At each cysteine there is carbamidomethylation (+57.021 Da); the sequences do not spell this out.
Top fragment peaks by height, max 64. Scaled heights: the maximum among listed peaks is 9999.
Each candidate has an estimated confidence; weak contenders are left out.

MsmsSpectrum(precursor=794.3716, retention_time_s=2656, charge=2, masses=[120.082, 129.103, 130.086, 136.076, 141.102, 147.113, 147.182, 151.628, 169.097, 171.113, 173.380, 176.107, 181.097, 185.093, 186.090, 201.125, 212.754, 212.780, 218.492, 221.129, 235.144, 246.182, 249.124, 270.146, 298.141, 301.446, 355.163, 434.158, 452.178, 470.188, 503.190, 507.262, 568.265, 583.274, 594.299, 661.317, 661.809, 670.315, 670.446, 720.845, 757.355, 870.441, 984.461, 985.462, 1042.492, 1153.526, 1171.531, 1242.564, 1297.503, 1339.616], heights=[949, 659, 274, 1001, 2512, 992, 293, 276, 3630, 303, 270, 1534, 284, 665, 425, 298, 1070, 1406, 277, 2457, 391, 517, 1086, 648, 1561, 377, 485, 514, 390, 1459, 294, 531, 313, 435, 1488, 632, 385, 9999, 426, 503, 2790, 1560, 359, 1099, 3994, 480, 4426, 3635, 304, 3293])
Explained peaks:
120.08 imm(F)
129.10 y1-18
130.09 y1-17
136.08 imm(Y)
141.10 internal PA-28
147.11 y1
169.10 internal PA
201.13 internal TV
221.13 a2
246.18 y2
249.12 b2
270.15 internal TPA
298.14 internal PAE
355.16 internal PAEG
470.19 internal PAEGD
507.26 y4
583.27 internal PAEGDI
594.30 y5
661.32 y12-18^2
661.81 y12-17^2
670.32 y12^2
720.85 y13^2
757.36 y6
870.44 y7
985.46 y8
1042.49 y9
1153.53 y10-18
1171.53 y10
1242.56 y11
1339.62 y12
Proposed sequence: FTPAEGDIYSCTVK (prob. 99%)
Modifications: only the fixed ones; Elemental formula: C70H106N16O24S; Precursor error: -0.0 ppm; Bond coverage: 12 of 13; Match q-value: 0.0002; Protein: Major histocompatibility complex class II DAA (mhc2daa, A0AC58GBF5); Species: Danio rerio; Precursor neutral mass: 1586.729 Da; Order not shown by the fragments: C11-T12

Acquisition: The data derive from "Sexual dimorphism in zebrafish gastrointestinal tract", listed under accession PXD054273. Sample source (organism): Danio rerio. Experimental condition: material: gastrointestinal tract. The peptides come from proteins digested with trypsin. Fragment spectra were generated by HCD and measured on Q Exactive HF.